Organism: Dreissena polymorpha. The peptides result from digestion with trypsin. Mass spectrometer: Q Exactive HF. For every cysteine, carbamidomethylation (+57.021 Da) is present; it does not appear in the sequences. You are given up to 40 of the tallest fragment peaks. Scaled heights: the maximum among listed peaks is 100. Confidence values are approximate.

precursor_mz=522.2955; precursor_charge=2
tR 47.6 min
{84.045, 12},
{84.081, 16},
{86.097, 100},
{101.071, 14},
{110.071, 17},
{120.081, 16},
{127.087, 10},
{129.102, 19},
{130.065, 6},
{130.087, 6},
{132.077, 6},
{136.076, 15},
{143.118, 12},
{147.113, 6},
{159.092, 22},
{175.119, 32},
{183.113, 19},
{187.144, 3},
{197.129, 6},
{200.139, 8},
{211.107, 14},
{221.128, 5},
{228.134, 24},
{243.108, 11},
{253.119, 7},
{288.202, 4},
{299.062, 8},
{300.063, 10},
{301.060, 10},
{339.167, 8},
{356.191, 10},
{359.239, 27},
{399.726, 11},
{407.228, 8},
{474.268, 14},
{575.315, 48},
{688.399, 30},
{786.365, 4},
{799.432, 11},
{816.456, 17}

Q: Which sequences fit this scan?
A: LNQLTDAIR (confidence 99%)

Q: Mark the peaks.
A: 175.119 [y1], 288.202 [y2], 359.239 [y3], 474.268 [y4], 575.315 [y5], 688.399 [y6], 816.456 [y7], 228.134 [b2], 356.191 [b3], 799.432 [y7-NH3], 399.726 [y7-H2O++], 211.107 [b2-NH3], 339.167 [b3-NH3], 200.139 [a2], 243.108 [NQ internal], 84.045 [Imm-Q-NH3], 86.097 [Imm-L/I], 101.071 [Imm-Q]

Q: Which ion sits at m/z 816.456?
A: The ion y7 gives the peak at m/z 816.456; it corresponds to the last 7 residues (QLTDAIR), charge 1+.

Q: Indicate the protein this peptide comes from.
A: Short-chain collagen C4-like (DPMN_161509, A0A9D4ENL0), residues 77 to 85 (shared; other genes: 1).

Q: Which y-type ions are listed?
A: y1, y2, y3, y4, y5, y6 and y7.

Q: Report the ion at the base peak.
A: m/z 86.097 = Imm-L/I; the immonium ion of leucine or isoleucine.